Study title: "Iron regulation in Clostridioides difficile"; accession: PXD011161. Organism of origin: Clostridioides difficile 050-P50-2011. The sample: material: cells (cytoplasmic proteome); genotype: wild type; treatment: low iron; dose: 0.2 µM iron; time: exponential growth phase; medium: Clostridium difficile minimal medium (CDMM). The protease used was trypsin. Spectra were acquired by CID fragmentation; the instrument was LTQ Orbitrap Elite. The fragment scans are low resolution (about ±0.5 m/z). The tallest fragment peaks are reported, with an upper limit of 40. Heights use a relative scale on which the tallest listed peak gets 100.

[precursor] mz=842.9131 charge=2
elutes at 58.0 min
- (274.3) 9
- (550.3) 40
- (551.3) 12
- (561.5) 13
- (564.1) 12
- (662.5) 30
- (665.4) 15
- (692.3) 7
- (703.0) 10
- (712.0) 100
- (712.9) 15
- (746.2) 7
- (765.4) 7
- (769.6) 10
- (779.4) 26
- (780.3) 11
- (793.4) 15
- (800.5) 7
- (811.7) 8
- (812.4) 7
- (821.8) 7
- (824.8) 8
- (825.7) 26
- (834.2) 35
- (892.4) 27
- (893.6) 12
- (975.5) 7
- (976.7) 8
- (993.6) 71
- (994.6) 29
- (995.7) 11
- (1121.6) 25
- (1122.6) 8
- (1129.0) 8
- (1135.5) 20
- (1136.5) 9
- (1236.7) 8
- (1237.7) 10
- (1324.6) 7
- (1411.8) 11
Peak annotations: 274.3 y2 | 550.3 y4 | 551.3 y4 iso1 | 561.5 y9^2 | 564.1 b5 | 662.5 y11^2 | 665.4 y5 | 692.3 b6 | 703.0 y12-H2O^2 | 712.0 y12^2 | 765.4 a7 | 769.6 y13^2 | 779.4 y6 | 780.3 y6 iso1 | 793.4 b7 | 834.2 precursor-H2O^2 | 892.4 y7 | 893.6 y7 iso1 | 975.5 y8-H2O | 993.6 y8 | 994.6 y8 iso1 | 1121.6 y9 | 1122.6 y9 iso1 | 1135.5 b10 | 1136.5 b10 iso1 | 1236.7 y10 | 1411.8 b12
Call: FDVSDKTINDFEVR
P(correct): 0.99
Mods: none
Precursor mass error: +0.7 ppm
Matched intensity: 82%
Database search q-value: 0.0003
Precursor neutral mass: 1683.812 Da
Order not shown by the fragments: F11-E12, V13-R14